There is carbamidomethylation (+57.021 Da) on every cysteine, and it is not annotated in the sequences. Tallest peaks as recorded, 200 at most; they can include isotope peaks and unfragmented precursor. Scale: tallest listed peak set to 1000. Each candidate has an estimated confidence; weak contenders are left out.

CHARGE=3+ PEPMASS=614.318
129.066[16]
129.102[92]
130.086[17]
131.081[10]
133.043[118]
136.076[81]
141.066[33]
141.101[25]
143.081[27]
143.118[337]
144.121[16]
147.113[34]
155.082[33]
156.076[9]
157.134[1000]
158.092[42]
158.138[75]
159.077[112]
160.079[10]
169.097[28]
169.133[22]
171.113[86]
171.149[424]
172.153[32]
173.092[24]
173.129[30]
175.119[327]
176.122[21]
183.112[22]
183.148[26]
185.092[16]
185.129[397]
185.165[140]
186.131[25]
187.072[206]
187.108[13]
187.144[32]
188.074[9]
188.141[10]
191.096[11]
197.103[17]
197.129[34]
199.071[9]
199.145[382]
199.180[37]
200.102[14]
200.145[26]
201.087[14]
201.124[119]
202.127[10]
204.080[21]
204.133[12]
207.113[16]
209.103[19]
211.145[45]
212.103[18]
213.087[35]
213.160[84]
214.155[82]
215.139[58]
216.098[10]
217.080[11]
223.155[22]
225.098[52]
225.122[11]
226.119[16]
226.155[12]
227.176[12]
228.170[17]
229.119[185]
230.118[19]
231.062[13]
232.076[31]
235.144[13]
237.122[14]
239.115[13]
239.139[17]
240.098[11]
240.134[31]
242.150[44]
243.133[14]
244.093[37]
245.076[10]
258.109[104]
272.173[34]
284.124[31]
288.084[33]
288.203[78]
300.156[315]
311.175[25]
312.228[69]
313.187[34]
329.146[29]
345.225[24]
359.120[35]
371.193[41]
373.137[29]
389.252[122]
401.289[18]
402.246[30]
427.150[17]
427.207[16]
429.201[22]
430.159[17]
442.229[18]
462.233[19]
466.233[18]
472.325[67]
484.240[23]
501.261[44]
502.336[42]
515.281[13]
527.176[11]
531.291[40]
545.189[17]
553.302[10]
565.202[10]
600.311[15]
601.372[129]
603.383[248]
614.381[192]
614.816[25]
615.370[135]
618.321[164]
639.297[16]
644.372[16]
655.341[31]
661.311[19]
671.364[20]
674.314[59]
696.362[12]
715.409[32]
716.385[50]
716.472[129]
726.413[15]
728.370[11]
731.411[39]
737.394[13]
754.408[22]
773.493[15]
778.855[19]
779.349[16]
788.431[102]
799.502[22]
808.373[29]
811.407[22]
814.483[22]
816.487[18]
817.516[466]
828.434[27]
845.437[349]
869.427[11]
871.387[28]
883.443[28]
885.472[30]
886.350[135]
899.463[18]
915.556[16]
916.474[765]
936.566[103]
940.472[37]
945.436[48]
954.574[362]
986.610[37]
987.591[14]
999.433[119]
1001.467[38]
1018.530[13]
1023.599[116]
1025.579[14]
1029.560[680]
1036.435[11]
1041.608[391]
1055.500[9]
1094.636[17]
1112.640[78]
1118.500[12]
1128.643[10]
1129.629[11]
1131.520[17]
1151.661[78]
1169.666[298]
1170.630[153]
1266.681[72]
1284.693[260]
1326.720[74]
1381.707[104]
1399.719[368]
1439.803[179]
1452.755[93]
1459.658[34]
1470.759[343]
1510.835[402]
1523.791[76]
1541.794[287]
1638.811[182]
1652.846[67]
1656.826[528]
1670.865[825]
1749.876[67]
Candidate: ALDAADDGASHTITITLR
Estimated confidence: 0.99
Chemical formula: C77H129N23O29; Intensity explained: 48%; Bonds covered: 16 of 17; Protein match: Succinate dehydrogenase iron-sulfur subunit (sdhB, A0ABY3YZP7); Observed mass: 1839.932 Da
Peak annotations: 175.12 y1, 288.20 y2, 389.25 y3, 502.34 y4, 603.38 y5, 716.47 y6, 817.52 y7, 954.57 y8, 1041.61 y9, 1112.64 y10, 1169.67 y11, 1284.69 y12, 1399.72 y13, 1470.76 y14, 1541.79 y15, 1656.83 y16, 185.13 b2, 300.16 b3, 371.19 b4, 442.23 b5, 158.09 y1-NH3, 799.50 y7-H2O, 936.57 y8-H2O, 1023.60 y9-H2O, 1094.64 y10-H2O, 1151.66 y11-H2O, 1266.68 y12-H2O, 1381.71 y13-H2O, 1452.76 y14-H2O, 1523.79 y15-H2O, 1638.81 y16-H2O, 661.31 b14-H2O++, 157.13 a2, 129.07 int GA, 131.08 int AS-CO, 141.07 int AS-H2O, 143.08 int AA, 159.08 int AS, 187.07 int DA, 187.14 int TI-CO, 197.10 int SH-CO, 197.13 int TI-H2O, 201.12 int LD-CO, 215.14 int TI, 216.10 int GAS, 225.10 int SH, 229.12 int LD, 231.06 int DD, 239.12 int HT, 244.09 int DGA, 258.11 int DAA, 288.08 int DDG, 359.12 int ADDG, 373.14 int DAAD, 158.14 a2 isotope, 160.08 int AS isotope, 176.12 y1 isotope, 186.13 b2 isotope, 188.07 int DA isotope, 202.13 int LD-CO isotope

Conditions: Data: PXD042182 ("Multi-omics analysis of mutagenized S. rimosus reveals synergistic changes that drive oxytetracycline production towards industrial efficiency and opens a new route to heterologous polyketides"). The sample originates from Streptomyces rimosus subsp. rimosus. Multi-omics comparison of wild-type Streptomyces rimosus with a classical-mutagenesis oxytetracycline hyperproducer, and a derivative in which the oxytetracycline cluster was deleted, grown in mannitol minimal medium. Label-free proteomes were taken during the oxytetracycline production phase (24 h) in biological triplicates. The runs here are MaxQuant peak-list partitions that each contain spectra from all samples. Conditions of this sample: material: cells. The protease used was trypsin. Spectra were acquired on Q Exactive HF. Fragments with a clear isotope pattern were recalculated as singly charged ions.